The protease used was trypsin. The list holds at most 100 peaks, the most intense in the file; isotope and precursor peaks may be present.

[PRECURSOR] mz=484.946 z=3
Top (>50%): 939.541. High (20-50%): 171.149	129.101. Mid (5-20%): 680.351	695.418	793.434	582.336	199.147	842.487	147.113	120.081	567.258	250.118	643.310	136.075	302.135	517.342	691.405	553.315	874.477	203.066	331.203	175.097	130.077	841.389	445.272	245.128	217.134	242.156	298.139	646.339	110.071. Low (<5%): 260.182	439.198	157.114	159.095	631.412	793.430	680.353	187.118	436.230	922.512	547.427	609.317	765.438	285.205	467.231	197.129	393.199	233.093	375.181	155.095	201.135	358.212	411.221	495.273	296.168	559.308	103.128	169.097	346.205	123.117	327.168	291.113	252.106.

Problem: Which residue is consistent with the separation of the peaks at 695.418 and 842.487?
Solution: Here the gap is 147.069, a match for phenylalanine (F) with its residue mass of 147.068.

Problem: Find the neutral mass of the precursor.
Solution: By the relation M = (m/z − 1.00728) × 3, M is 1451.816 Da.

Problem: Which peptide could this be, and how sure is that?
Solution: VVDSIPFLHNAIK [99%]

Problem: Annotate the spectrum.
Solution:
y1 +K 147.113
y4 +NAI 445.272
y5 +H 582.336
y6 +L 695.418
y7 +F 842.487
y8 +P 939.541
y1-H2O 129.101
y8-NH3 922.512
a2 171.149
int(DS) 203.066
int(PF-CO) 217.134
int(PF) 245.128
int(VDS) 302.135
int(IPF) 358.212
int(LHNA) 436.230
int(PFLH) 495.273
int(PFLHN) 609.317
int(PFLHNA) 680.351
imm H 110.071
imm F 120.081

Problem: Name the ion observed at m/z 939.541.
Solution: The peak at m/z 939.541 is the ion y8, which here means the last 8 residues (PFLHNAIK), charge 1+.

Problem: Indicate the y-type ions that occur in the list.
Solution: y1, y4, y5, y6, y7 and y8.

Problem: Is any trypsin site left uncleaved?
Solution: It has none.